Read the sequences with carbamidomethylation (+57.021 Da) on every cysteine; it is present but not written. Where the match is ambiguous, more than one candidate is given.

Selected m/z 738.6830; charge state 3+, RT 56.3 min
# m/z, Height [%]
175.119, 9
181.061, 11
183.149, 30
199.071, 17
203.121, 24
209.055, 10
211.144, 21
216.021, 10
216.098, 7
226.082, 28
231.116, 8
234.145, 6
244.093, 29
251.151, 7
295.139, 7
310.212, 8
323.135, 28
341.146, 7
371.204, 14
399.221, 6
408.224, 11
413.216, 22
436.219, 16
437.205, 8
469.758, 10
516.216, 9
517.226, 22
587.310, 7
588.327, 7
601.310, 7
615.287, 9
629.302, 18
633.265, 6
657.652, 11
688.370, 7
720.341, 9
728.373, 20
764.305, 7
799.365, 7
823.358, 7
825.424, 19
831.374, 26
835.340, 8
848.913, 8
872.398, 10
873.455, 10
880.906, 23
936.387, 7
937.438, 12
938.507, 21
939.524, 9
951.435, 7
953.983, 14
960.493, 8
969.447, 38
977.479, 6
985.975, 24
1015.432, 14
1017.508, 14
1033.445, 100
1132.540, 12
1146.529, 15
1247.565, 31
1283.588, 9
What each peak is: internal PL-CO (183.15), internal PL (211.14), a2 (216.10), b2-H2O (226.08), y2 (234.15), b2 (244.09), internal HL (251.15), internal PLV (310.21), b3-H2O (323.14), b3 (341.15), y3 (371.20), b4-H2O (436.22), b4-NH3 (437.21), internal NYTH (516.22), y9++ (517.23), y5 (633.27), y17+++ (657.65), internal PLVNYT (688.37), y6 (764.31), y14++ (831.37), y7 (835.34), y15-CH4SO++ (848.91), y15-NH3++ (872.40), y15++ (880.91), y8 (936.39), y17-CH4SO++ (953.98), y9-CH4SO (969.45), y17++ (985.98), y9-H2O (1015.43), y9 (1033.45), y10 (1146.53), y11 (1283.59)
Possible sequences:
  ENPLVNYTHLPTAMM[+15.9949]DHSK: 90%
  ENPLVNYTHLPTAM[+15.9949]MDHSK: 5%
Modifications: oxidation on M15; Elemental formula: C95H148N26O31S2; Intensity explained: 59%; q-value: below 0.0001; From protein: Sulfotransferase 1B1 (Sult1b1, Q9QWG7); Protein's organism: Mus musculus; Observed mass: 2213.027 Da; Residues whose order the peaks leave open: E1-N2, N6-T8, M15-D16, S18-K19
Another precursor seems to contribute: MVDDGSGEVQVWR (2+, m/z 739.34): y1 (175.12), b2 (231.12), y4 (588.33), y7 (873.46), y8 (960.49), y9 (1017.51), y10 (1132.54), y11 (1247.57)

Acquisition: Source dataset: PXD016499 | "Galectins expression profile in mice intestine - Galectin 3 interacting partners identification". Organism(s): Mus musculus. The protein sample was treated with trypsin for digestion. Precursors were fragmented using HCD.